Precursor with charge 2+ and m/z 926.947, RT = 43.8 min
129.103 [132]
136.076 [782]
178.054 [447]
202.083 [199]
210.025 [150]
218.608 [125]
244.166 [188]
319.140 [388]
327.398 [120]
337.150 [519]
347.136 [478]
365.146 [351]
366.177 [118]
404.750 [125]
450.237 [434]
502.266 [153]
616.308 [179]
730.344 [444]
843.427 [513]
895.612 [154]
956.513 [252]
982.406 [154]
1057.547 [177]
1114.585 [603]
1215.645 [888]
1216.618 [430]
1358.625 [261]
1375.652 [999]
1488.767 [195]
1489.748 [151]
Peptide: GGSYIC[Carbamidomethyl]TGTLLNNGNSPK (99%)
Mods: carbamidomethylation on C6; Chemical formula: C77H125N23O28S; Theoretical neutral mass: 1851.8785 Da; Intensity explained: 72%; Precursor neutral mass: 1851.879 Da
Peak labels:
129.103 [132] y1-H2O
136.076 [782] Imm-Y
178.054 [447] none
202.083 [199] b3
210.025 [150] none
218.608 [125] none
244.166 [188] y2
319.140 [388] none
327.398 [120] none
337.150 [519] a4
347.136 [478] b4-H2O
365.146 [351] b4
366.177 [118] none
404.750 [125] none
450.237 [434] none
502.266 [153] y5
616.308 [179] y6
730.344 [444] y7
843.427 [513] y8
895.612 [154] none
956.513 [252] y9
982.406 [154] none
1057.547 [177] y10
1114.585 [603] y11
1215.645 [888] y12
1216.618 [430] none
1358.625 [261] y13-NH3
1375.652 [999] y13
1488.767 [195] y14
1489.748 [151] none

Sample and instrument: The peptides result from digestion with trypsin. MS instrument: Q Exactive | fragmentation: HCD.